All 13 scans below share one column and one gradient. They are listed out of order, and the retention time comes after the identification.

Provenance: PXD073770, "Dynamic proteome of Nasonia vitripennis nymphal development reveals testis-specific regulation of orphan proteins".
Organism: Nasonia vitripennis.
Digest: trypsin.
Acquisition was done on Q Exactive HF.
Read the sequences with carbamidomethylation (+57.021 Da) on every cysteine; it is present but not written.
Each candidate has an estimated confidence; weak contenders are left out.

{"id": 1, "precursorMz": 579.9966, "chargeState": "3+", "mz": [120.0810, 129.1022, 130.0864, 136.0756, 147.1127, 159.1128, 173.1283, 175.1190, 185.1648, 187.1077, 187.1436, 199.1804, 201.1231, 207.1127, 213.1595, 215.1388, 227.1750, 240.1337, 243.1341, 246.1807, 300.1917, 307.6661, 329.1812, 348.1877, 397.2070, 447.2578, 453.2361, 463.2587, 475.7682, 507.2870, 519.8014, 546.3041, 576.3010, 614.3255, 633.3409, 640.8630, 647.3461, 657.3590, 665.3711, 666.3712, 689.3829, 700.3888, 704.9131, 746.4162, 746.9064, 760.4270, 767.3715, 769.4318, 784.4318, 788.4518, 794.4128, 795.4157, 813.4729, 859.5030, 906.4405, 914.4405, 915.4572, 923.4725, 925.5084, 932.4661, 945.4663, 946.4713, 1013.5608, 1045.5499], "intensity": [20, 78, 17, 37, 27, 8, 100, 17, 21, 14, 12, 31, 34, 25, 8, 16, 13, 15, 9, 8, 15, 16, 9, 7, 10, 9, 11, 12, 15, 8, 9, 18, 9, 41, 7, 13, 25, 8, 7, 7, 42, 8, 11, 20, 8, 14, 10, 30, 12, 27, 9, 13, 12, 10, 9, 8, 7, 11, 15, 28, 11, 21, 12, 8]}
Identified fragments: y1 +K = 147.1127, y2 +V = 246.1807, y6 = 689.3829, y7 +V = 788.4518, y8 +H = 925.5084, y8²⁺ = 463.2587, y9²⁺ +I = 519.8014, y11²⁺ +LE = 640.8630, y12²⁺ +K = 704.9131, y13²⁺ +E = 769.4318, b2 +TV = 201.1231, b6 = 700.3888, b7 +I = 813.4729, b8²⁺ +H = 475.7682, b11²⁺ +VSE = 633.3409, b13²⁺ +LN = 746.9064, y1-H2O = 129.1022, y1-NH3 = 130.0864, y13-H2O²⁺ = 760.4270, a2 = 173.1283
Peptide call: TVEKLEIHVSELNVK, 99%
Elution time: 49.3 minutes

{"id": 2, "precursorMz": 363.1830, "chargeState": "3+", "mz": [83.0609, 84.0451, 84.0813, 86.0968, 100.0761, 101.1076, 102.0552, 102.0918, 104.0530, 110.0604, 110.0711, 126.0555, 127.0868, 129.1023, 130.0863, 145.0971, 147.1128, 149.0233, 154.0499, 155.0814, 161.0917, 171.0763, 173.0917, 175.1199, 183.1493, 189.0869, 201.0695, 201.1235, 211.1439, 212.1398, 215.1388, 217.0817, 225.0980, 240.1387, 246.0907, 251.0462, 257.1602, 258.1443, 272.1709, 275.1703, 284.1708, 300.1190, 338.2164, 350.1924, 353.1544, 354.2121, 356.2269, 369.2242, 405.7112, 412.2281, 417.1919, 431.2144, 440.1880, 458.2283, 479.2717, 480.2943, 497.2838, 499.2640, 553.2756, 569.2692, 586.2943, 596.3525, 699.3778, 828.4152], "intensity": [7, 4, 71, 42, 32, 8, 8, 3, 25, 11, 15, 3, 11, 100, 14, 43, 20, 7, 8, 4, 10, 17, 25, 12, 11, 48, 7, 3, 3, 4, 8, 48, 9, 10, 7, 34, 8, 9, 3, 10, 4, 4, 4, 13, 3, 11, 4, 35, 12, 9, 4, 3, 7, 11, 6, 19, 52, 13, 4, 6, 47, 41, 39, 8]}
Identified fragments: y1 +K = 147.1128, y2 +Q = 275.1703, y3 +H = 412.2281, y4 +S = 499.2640, y5 +S = 586.2943, y6 +L = 699.3778, y6²⁺ = 350.1924, y7 +E = 828.4152, y8²⁺ +S = 458.2283, b2 +AT = 173.0917, y1-H2O = 129.1023, y1-NH3 = 130.0863, y2-H2O = 257.1602, y2-NH3 = 258.1443, y5-NH3 = 569.2692, y7-H2O²⁺ = 405.7112, b2-H2O = 155.0814, a2 = 145.0971, int(SHQ) = 353.1544, int(TSEL) = 431.2144, int(SSHQ) = 440.1880, immonium E-H2O = 84.0451, immonium K-NH3 = 84.0813, immonium L/I = 86.0968, immonium K = 101.1076, immonium E = 102.0552, immonium H = 110.0711
Peptide call: ATSELSSHQK, 99%
Elution time: 7.6 minutes

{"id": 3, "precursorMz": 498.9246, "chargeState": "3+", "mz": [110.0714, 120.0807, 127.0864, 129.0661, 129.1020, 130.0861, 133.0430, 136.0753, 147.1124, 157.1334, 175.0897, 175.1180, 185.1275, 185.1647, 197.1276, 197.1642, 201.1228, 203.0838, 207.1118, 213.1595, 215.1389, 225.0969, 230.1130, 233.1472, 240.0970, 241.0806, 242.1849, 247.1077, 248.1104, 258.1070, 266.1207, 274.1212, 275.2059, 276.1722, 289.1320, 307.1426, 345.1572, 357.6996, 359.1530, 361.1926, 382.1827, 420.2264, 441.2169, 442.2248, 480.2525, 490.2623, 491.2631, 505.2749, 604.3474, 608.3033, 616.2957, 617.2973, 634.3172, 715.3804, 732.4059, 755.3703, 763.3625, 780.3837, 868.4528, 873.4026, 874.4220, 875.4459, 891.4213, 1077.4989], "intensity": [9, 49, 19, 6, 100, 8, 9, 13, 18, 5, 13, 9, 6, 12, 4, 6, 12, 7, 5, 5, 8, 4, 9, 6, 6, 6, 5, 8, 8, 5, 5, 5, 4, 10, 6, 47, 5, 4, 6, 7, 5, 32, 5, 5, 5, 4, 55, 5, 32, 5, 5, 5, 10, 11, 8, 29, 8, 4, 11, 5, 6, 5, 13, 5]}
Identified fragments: y1 +K = 147.1124, y2 +C = 307.1426, y3 +L = 420.2264, y4 +A = 491.2631, y5 +L = 604.3474, y6 +Q = 732.4059, b2 +FK = 276.1722, b4 +TQ = 505.2749, b5 +E = 634.3172, b6 +E = 763.3625, b6²⁺ = 382.1827, b7 +Q = 891.4213, y1-H2O = 129.1020, y1-NH3 = 130.0861, y2-H2O = 289.1320, y6-NH3 = 715.3804, b5-NH3 = 617.2973, b7-H2O = 873.4026, int(LA-CO) = 157.1334, int(LA) = 185.1275, int(TQ) = 230.1130, int(QE-H2O) = 240.0970, int(QE) = 258.1070, int(LC) = 274.1212, int(ALC) = 345.1572, int(TQE) = 359.1530, immonium F = 120.0807, immonium C(cam) = 133.0430
Peptide call: FKTQEEQLALCK, 99%
Elution time: 34.6 minutes

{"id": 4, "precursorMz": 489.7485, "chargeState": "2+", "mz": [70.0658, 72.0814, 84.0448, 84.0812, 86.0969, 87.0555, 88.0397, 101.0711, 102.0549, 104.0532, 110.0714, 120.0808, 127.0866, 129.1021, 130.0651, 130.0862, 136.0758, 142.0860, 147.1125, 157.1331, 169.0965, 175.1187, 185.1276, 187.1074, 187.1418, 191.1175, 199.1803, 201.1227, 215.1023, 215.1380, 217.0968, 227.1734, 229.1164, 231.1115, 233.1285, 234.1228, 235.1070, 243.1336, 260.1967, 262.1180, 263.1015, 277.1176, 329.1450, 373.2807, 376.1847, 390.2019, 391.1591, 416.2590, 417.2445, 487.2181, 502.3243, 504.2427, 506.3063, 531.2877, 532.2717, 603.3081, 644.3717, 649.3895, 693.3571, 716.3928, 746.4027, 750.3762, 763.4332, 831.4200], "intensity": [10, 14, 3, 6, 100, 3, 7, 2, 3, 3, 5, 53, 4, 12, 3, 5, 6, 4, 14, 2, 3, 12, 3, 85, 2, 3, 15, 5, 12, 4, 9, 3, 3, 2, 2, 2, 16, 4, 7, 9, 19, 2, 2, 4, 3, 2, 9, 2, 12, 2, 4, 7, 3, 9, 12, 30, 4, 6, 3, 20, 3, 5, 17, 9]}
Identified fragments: y1 +R = 175.1187, y3 +LE = 417.2445, y4 +D = 532.2717, y5 +A = 603.3081, y6 +I = 716.3928, y7 +D = 831.4200, b2 +FD = 263.1015, b3 +I = 376.1847, a2 = 235.1070, int(IA-CO) = 157.1331, int(IA) = 185.1276, int(DI-CO) = 201.1227, int(LE-CO) = 215.1380, int(DI) = 229.1164, int(LE) = 243.1336, immonium E-H2O = 84.0448, immonium L/I = 86.0969, immonium D = 88.0397, immonium E = 102.0549, immonium F = 120.0808
Peptide call: FDIADLER, 99%
Probable second peptide in the scan: DVNFELIK (2+, m/z 489.27): y1 = 147.1125, b2 = 215.1023, y2 = 260.1967, b3 = 329.1450, y3 = 373.2807, y4 = 502.3243, y5 = 649.3895, y6 = 763.4332
Elution time: 68.0 minutes

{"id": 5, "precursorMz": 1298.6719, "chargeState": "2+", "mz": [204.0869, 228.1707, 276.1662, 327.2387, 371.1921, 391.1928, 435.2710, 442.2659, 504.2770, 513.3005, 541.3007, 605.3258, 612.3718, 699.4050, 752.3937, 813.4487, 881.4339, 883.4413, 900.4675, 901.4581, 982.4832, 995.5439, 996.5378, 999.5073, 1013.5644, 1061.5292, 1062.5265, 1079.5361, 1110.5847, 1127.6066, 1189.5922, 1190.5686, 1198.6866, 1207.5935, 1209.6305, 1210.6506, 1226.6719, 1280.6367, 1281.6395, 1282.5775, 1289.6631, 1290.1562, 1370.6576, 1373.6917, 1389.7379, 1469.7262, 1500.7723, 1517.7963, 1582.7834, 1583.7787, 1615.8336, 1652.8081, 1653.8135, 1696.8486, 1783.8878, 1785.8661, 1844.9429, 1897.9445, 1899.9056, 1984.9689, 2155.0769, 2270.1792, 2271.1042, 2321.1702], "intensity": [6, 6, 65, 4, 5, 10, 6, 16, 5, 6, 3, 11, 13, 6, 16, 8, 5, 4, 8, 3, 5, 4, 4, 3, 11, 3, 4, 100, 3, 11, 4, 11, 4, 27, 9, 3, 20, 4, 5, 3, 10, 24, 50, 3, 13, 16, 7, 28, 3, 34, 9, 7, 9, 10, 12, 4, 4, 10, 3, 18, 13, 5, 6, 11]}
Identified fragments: y2 +TR = 276.1662, y3 +D = 391.1928, y4 +I = 504.2770, y5 +T = 605.3258, y6 +F = 752.3937, y7 +E = 881.4339, y8 +T = 982.4832, y9 +P = 1079.5361, y10 +Q = 1207.5935, y11 +Y = 1370.6576, y12 +V = 1469.7262, y13 +N = 1583.7787, y14 +L = 1696.8486, y15 +S = 1783.8878, y16 +N = 1897.9445, y17 +S = 1984.9689, y19 +GL = 2155.0769, b2 +VK = 228.1707, b3 +V = 327.2387, b4 +D = 442.2659, b6 +GL = 612.3718, b7 +S = 699.4050, b8 +N = 813.4487, b10 +SL = 1013.5644, b11 +N = 1127.6066, b12 +V = 1226.6719, b13 +Y = 1389.7379, b14 +Q = 1517.7963, b17 +PTE = 1844.9429, b21 = 2321.1702, y9-H2O = 1061.5292, y10-H2O = 1189.5922, y10-NH3 = 1190.5686, b10-H2O = 995.5439, b10-NH3 = 996.5378, b11-NH3 = 1110.5847, b14-NH3 = 1500.7723, a12 = 1198.6866, parent-H2O²⁺ = 1289.6631, parent-NH3²⁺ = 1290.1562, y9-H2O 13C = 1062.5265
Peptide call: VKVDGLSNSLNVYQPTEFTIDTR, 98%
Elution time: 76.3 minutes

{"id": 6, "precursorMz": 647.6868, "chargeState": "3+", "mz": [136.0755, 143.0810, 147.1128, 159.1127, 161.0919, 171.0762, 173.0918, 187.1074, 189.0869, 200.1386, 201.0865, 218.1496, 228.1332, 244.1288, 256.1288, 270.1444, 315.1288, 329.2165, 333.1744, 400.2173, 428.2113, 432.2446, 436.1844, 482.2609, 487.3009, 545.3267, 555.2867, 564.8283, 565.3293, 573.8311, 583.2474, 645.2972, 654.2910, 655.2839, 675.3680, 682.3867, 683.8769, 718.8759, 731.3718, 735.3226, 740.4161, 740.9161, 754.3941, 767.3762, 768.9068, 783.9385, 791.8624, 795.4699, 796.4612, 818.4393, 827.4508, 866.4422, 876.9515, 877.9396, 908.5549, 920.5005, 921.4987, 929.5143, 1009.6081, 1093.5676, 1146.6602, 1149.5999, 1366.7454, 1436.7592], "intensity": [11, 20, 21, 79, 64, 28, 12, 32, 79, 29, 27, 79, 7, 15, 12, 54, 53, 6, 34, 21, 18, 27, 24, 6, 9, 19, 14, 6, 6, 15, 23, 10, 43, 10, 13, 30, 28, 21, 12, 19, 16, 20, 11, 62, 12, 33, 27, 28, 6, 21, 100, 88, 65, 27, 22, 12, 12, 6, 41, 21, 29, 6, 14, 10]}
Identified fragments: y1 +K = 147.1128, y2 +A = 218.1496, y3 +D = 333.1744, y4 +V = 432.2446, y5 +I = 545.3267, y6 +H = 682.3867, y7 +L = 795.4699, y8 +I = 908.5549, y9 +T = 1009.6081, y10 +H = 1146.6602, y10²⁺ = 573.8311, y12 +GY = 1366.7454, y12²⁺ = 683.8769, y13²⁺ +I = 740.4161, y14²⁺ +S = 783.9385, y15²⁺ +S = 827.4508, y17²⁺ +SV = 920.5005, b2 +TS = 189.0869, y2-H2O = 200.1386, y10-H2O²⁺ = 564.8283, y12-NH3²⁺ = 675.3680, y15-H2O²⁺ = 818.4393, b2-H2O = 171.0762, b3-H2O = 270.1444, a2 = 161.0919, int(SV-CO) = 159.1127, int(SV) = 187.1074, immonium Y = 136.0755, y10-H2O²⁺ 13C = 565.3293, y13²⁺ 13C = 740.9161
Peptide call: TSVSSIGYHTILHIVDAK, 99%
Elution time: 66.4 minutes

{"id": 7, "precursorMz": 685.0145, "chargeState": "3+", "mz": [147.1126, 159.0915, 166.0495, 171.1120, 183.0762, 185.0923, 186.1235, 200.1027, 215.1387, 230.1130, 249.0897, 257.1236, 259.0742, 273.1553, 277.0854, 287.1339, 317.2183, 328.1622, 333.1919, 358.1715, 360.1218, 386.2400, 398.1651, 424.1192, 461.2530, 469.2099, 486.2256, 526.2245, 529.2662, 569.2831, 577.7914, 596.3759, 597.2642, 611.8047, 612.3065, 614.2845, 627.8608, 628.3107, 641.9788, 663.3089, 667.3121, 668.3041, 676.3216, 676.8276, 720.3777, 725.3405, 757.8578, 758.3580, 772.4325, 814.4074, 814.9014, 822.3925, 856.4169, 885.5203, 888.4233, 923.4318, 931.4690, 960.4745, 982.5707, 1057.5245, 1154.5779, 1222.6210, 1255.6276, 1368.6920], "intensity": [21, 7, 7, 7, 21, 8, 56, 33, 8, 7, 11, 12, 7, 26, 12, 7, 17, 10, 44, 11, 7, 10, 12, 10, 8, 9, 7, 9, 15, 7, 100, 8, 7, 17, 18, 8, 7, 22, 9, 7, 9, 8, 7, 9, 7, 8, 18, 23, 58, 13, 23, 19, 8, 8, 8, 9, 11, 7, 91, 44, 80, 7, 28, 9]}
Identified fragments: y1 +K = 147.1126, y2 +W = 333.1919, y8 = 960.4745, y9 +P = 1057.5245, y9²⁺ = 529.2662, y10 +P = 1154.5779, y10²⁺ = 577.7914, y11 +T = 1255.6276, y11²⁺ = 628.3107, y13²⁺ +AI = 720.3777, b2 +AQ = 200.1027, b3 +Q = 328.1622, b6 +TNA = 614.2845, y10-NH3²⁺ = 569.2831, b2-NH3 = 183.0762, b5-NH3 = 526.2245, b6-NH3 = 597.2642, b7-H2O = 667.3121, b7-NH3 = 668.3041, int(IT) = 215.1387, int(QT) = 230.1130, int(QQ) = 257.1236, int(TNA) = 287.1339, int(QQT) = 358.1715, immonium W = 159.0915
Peptide call: AQQTNAAITPPGMARPDWK, 99%
Elution time: 49.3 minutes

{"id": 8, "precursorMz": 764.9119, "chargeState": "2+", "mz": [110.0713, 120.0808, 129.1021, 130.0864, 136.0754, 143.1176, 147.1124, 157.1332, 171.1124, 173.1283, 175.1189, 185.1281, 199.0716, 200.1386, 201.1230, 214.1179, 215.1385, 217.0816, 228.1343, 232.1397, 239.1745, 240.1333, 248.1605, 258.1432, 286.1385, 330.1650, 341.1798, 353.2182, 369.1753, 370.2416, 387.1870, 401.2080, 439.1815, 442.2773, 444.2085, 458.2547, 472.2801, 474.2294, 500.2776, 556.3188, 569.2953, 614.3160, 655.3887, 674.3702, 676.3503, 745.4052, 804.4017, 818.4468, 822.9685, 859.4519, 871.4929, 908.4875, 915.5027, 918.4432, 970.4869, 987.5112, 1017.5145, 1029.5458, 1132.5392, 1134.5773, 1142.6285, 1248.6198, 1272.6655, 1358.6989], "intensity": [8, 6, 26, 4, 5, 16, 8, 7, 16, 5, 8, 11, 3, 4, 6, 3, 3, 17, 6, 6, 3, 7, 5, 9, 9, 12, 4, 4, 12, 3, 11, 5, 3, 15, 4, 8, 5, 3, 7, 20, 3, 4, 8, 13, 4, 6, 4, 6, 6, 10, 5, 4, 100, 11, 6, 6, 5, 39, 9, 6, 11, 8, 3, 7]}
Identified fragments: y1 +R = 175.1189, y2 +G = 232.1397, y4 +PI = 442.2773, y5 +N = 556.3188, y6 +V = 655.3887, y7 +Y = 818.4468, y8 +P = 915.5027, y8²⁺ = 458.2547, y9 +N = 1029.5458, y10 +L = 1142.6285, y12 +SE = 1358.6989, b2 +AV = 171.1124, b3 +S = 258.1432, b4 +E = 387.1870, b6 +LN = 614.3160, b3-H2O = 240.1333, b4-H2O = 369.1753, a2 = 143.1176, int(SE-H2O) = 199.0716, int(LN-CO) = 200.1386, int(VN) = 214.1179, int(SE) = 217.0816, int(LN) = 228.1343, int(SEL) = 330.1650, int(SELN) = 444.2085, immonium Y = 136.0754
Peptide call: AVSELNPYVNPIGR, 99%
Elution time: 61.9 minutes

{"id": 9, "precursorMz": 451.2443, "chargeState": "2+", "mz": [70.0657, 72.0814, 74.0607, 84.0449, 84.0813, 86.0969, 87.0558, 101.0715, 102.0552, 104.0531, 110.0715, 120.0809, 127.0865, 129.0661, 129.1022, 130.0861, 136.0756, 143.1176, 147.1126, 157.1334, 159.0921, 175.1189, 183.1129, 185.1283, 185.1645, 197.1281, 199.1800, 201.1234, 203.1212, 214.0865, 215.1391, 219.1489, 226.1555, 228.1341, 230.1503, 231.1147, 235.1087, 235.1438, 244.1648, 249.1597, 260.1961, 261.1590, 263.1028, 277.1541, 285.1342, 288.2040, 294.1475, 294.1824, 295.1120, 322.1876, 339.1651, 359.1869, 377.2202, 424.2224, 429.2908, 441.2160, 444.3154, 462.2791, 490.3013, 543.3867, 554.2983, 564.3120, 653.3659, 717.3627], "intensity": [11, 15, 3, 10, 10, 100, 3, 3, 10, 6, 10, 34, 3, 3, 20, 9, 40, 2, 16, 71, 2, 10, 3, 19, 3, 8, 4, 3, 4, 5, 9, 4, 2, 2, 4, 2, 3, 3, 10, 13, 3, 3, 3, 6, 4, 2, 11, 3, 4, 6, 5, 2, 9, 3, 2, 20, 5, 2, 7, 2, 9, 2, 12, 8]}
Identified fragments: y1 +K = 147.1126, y2 +M(ox) = 294.1475, y3 +F = 441.2160, y4 +I = 554.2983, y5 +Y = 717.3627, y5²⁺ = 359.1869, b2 +AL = 185.1283, y1-H2O = 129.1022, y1-NH3 = 130.0861, y2-CH4SO = 230.1503, y3-CH4SO = 377.2202, y4-CH4SO = 490.3013, y5-CH4SO = 653.3659, a2 = 157.1334, int(LY-CO) = 249.1597, int(IF) = 261.1590, int(LY) = 277.1541, int(FM(ox)) = 295.1120, int(YIF) = 424.2224, immonium K-NH3 = 84.0813, immonium L/I = 86.0969, immonium M = 104.0531, immonium F = 120.0809, immonium Y = 136.0756
Peptide call: ALYIFM(ox)K, 99%
Elution time: 56.0 minutes

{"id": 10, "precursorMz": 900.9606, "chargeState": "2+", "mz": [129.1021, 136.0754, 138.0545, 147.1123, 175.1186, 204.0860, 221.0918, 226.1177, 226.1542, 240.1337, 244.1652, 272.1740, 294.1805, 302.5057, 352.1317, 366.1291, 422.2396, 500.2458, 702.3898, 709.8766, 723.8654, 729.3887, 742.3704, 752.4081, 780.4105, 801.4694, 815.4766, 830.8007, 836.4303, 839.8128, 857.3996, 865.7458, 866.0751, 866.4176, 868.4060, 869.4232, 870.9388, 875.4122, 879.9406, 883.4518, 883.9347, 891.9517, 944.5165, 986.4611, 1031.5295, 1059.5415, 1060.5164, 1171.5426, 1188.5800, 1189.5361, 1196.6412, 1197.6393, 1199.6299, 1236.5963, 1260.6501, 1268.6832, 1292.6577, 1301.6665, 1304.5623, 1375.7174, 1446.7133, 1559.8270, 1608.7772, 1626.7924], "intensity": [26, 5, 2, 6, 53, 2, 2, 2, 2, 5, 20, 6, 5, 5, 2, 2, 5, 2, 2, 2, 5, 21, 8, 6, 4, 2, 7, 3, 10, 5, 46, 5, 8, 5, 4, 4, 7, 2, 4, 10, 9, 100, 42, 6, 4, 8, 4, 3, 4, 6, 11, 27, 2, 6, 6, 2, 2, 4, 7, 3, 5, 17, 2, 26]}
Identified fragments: y1 +R = 175.1186, y6 = 702.3898, y7 +L = 815.4766, y8 +E = 944.5165, y9 +D = 1059.5415, y10 +E = 1188.5800, y11 +L = 1301.6665, y12²⁺ +R = 729.3887, y14²⁺ +VD = 836.4303, b4 = 500.2458, b6 +LE = 742.3704, b7 +D = 857.3996, b14 = 1626.7924, b14-H2O = 1608.7772, parent-H2O²⁺ = 891.9517
Peptide call: EVDRLEDELGINKDR, 99%
Elution time: 45.9 minutes

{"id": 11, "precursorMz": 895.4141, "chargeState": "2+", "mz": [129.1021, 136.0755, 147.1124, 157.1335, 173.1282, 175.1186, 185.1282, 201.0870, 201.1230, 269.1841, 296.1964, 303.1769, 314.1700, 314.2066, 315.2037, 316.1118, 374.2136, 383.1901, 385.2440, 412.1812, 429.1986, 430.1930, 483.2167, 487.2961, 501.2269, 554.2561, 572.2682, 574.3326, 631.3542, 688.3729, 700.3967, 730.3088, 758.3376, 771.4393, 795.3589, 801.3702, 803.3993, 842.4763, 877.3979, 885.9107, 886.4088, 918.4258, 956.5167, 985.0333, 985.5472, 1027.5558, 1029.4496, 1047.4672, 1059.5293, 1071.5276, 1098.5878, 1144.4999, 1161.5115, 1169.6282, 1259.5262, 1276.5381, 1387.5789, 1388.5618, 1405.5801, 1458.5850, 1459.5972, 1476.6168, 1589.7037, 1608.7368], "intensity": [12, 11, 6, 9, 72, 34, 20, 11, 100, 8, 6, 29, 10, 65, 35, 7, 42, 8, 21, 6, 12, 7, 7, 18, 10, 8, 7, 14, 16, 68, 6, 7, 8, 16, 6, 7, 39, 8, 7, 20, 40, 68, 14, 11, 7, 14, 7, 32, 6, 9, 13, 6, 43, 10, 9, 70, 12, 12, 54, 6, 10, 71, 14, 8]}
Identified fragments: y1 +R = 175.1186, y2 +Q = 303.1769, y3 +A = 374.2136, y4 +L = 487.2961, y5 +S = 574.3326, y6 +G = 631.3542, y7 +G = 688.3729, y8 +D = 803.3993, y9 +D = 918.4258, y10 +E = 1047.4672, y11 +N = 1161.5115, y12 +D = 1276.5381, y13 +E = 1405.5801, y14 +A = 1476.6168, y15 +I = 1589.7037, y15²⁺ = 795.3589, b2 +SI = 201.1230, b3 +I = 314.2066, b4 +A = 385.2440, y10-H2O = 1029.4496, y13-H2O = 1387.5789, y13-NH3 = 1388.5618, y14-NH3 = 1459.5972, b3-H2O = 296.1964, a2 = 173.1282, parent-H2O²⁺ = 886.4088, int(IA-CO) = 157.1335, int(IA) = 185.1282, int(AE) = 201.0870, int(IAE) = 314.1700, int(AED) = 316.1118, int(IAED) = 429.1986
Peptide call: SIIAEDNEDDGGSLAQR, 99%
Probable second peptide in the scan: AAATDAAQTGAAGDASNAAAANAAATAAAPAK (3+, m/z 895.43): y1 = 147.1124, y3 = 315.2037, b5 = 430.1930, b6 = 501.2269, b7 = 572.2682, y8 = 700.3967, y9 = 771.4393, b9 = 801.3702, y10 = 842.4763, y11 = 956.5167, y12 = 1027.5558, y13 = 1098.5878, y14 = 1169.6282
Elution time: 43.4 minutes

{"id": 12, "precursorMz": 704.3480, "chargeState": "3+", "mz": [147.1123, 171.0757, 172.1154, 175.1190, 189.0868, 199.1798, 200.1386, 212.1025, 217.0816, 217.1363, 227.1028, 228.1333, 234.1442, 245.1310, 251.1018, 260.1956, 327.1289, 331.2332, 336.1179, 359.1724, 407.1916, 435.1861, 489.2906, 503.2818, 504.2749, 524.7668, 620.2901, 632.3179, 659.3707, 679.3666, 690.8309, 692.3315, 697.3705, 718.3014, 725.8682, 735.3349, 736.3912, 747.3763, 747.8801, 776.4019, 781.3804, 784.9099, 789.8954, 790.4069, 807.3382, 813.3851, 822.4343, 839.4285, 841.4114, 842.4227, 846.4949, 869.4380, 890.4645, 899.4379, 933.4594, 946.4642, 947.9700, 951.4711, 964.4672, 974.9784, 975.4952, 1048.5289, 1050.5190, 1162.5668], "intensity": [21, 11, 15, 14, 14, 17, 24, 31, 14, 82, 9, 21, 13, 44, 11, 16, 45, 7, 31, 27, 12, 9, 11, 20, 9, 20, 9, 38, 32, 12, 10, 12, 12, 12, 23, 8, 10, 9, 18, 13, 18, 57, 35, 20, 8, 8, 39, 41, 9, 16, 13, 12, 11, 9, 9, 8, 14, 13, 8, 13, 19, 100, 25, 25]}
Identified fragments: y1 +K = 147.1123, y2 +L = 260.1956, y7 = 846.4949, y12²⁺ = 679.3666, y13²⁺ +N = 736.3912, y14²⁺ +P = 784.9099, y15²⁺ +D = 842.4227, y16²⁺ +N = 899.4379, y17²⁺ +P = 947.9700, y17³⁺ = 632.3179, b2 +TD = 217.0816, y14-NH3²⁺ = 776.4019, a2 = 189.0868
Peptide call: TDPNDPNGPDLETKIDELK, 90%
Elution time: 58.1 minutes

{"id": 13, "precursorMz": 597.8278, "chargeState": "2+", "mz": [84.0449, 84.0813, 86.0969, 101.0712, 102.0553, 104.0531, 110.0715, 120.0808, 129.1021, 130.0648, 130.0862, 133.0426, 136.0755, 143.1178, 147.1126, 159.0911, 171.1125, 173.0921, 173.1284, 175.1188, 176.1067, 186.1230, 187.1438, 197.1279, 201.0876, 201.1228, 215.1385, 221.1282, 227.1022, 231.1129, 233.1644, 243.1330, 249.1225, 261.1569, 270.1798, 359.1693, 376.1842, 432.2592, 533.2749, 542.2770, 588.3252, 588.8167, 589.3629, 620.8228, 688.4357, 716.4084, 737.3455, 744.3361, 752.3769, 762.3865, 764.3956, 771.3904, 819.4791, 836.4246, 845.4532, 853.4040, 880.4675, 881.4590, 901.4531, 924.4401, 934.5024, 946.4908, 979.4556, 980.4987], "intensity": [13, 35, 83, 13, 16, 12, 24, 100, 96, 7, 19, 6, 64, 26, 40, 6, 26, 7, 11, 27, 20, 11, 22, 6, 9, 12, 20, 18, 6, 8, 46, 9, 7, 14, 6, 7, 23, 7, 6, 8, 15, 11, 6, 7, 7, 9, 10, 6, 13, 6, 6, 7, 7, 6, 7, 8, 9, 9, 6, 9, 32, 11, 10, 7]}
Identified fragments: y1 +K = 147.1126, y5 = 589.3629, y6 +V = 688.4357, y7 +M = 819.4791, y8 +D = 934.5024, b2 +FI = 261.1569, b3 +D = 376.1842, y1-H2O = 129.1021, y1-NH3 = 130.0862, a2 = 233.1644, parent-H2O²⁺ = 588.8167, immonium Q-NH3 = 84.0449, immonium K-NH3 = 84.0813, immonium L/I = 86.0969, immonium Q = 101.0712, immonium M = 104.0531, immonium F = 120.0808
Peptide call: FIDMVSQVKK, 90%
Elution time: 40.5 minutes